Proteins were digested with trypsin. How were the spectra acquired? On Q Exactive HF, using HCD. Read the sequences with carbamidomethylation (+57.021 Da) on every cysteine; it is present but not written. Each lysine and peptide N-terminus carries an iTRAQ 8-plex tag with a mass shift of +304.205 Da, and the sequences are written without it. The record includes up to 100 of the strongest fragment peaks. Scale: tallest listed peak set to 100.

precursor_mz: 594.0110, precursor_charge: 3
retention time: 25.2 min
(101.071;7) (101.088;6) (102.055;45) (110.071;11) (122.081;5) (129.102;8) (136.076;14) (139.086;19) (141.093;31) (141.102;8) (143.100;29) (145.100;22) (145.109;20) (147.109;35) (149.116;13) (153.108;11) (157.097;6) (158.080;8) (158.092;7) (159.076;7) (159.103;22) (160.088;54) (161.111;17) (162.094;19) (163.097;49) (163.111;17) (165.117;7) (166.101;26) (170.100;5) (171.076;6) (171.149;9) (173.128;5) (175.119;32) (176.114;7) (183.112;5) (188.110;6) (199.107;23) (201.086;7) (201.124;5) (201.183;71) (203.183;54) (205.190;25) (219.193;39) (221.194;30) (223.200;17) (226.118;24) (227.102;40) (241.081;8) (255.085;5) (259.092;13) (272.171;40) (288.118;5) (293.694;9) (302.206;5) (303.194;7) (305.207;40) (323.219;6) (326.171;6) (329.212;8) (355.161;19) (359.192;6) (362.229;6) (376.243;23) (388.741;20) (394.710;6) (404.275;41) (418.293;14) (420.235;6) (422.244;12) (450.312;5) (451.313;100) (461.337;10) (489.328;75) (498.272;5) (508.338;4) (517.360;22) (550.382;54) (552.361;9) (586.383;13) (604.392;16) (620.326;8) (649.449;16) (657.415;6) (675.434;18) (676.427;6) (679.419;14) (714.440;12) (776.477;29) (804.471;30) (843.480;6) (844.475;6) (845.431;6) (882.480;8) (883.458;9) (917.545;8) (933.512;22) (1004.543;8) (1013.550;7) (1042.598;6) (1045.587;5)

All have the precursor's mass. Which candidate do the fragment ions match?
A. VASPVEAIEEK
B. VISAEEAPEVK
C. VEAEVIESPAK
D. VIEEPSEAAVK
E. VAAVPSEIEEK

B (VISAEEAPEVK).

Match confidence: 99%
Assignments: 451.313 = y1; 550.382 = y2; 102.055 = imm(E); 404.275 = b1; 305.207 = cleaved tag; 804.471 = b5; 776.477 = y4; 517.360 = b2; 933.512 = b6; 388.741 = y4(2+); 675.434 = b4; 604.392 = b3; 679.419 = y3; 586.383 = b3-H2O; 1004.543 = b7; 657.415 = b4-H2O; 288.118 = internal SAE